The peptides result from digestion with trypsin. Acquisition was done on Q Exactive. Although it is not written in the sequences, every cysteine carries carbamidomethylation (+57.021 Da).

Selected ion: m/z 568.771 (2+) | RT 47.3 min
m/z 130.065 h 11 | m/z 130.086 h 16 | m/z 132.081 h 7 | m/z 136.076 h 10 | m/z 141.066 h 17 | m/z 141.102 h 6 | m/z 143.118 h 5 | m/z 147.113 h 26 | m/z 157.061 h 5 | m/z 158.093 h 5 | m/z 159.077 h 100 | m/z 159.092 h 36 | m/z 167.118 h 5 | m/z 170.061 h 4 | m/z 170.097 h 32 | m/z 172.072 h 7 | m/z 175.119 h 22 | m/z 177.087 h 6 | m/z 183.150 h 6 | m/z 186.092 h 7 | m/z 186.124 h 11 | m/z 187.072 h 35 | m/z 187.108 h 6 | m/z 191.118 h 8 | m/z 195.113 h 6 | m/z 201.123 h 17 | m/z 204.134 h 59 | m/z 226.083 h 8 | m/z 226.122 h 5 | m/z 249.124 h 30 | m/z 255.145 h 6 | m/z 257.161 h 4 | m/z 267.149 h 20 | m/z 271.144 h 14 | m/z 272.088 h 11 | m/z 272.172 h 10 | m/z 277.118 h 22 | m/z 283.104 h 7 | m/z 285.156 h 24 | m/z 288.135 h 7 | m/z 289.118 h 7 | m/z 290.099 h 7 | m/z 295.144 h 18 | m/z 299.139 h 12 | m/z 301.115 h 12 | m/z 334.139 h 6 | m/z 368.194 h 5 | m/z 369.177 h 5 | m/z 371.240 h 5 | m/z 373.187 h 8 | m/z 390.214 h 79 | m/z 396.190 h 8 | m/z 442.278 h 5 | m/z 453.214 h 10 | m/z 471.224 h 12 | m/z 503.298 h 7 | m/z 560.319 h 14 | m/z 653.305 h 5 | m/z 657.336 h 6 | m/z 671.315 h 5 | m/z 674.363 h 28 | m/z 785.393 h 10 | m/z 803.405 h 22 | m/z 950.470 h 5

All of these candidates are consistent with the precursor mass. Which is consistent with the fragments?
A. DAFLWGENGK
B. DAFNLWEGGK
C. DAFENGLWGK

Choice C, DAFENGLWGK.

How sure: confident
Interpreted peaks: y1+ +K 147.11, y2+ +G 204.13, y3+ +W 390.21, y4+ +L 503.30, y5+ +G 560.32, y6+ +N 674.36, y7+ +E 803.41, y8+ +F 950.47, b2+ +DA 187.07, b3+ +F 334.14, y1-NH3+ 130.09, y2-H2O+ 186.12, y2-NH3+ 187.11, y3-NH3+ 373.19, y6-NH3+ 657.34, y7-H2O+ 785.39, a2+ 159.08, NG internal 172.07, FE-CO internal 249.12, FE internal 277.12, ENG-H2O internal 283.10, NGL internal 285.16, ENG internal 301.12, imm. W 159.09